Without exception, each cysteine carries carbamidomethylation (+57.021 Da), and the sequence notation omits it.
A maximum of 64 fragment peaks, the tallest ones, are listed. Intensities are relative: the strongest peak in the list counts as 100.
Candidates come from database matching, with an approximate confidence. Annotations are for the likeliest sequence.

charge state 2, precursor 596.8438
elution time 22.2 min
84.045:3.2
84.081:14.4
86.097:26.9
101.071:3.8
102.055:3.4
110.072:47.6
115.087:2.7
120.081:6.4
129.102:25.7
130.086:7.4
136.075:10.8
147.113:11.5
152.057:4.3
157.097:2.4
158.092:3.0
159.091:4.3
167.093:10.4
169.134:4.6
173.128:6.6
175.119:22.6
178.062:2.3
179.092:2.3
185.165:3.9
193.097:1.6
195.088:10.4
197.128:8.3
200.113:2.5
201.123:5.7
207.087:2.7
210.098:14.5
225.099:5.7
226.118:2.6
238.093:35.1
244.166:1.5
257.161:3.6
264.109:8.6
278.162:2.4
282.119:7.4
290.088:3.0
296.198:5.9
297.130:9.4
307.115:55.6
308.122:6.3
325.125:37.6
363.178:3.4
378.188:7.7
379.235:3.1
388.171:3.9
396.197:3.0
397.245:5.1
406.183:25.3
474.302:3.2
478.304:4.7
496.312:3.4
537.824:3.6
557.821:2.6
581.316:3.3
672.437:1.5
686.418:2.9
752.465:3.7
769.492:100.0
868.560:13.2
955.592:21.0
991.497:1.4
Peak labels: 110.072 imm(H) | 158.092 y1-NH3+ | 169.134 internal VP-CO | 173.128 internal VT-CO | 175.119 y1+ | 197.128 internal VP | 201.123 internal VT | 207.087 internal HS-H2O | 210.098 a2+ | 225.099 internal HS | 238.093 b2+ | 257.161 y2-NH3+ | 296.198 internal VPV | 297.130 a3+ | 307.115 b3-H2O+ | 325.125 b3+ | 397.245 internal PVVT | 406.183 b4-H2O+ | 474.302 y4+ | 478.304 y9++ | 496.312 internal PVVTV | 537.824 y10-H2O++ | 672.437 y6+ | 752.465 y7-NH3+ | 769.492 y7+ | 868.560 y8+ | 955.592 y9+
Possible sequences:
1. (+43.01)-GHSVPVVTVVR: 99%
Modifications: carbamylation on the N-terminus; Chemical formula: C52H89N17O15; Monoisotopic mass: 1191.6724 Da; Precursor mass error: +0.5 ppm; Protein: Protein HTATIP2 (HTATIP2, Q9BUP3); Position in protein: 198-208; Taxon: Homo sapiens; Precursor neutral mass: 1191.673 Da; Order taken from the database: G1-H2, T8-V10

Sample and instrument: Biological source: Homo sapiens. Conditions of this sample: material: lung tissue; clinical group: lung squamous cell carcinoma tumor; method: label-free LC-MS/MS, Q Exactive, basic reversed-phase fractionation; fraction: bRPLC fraction 04. Fragmentation | HCD.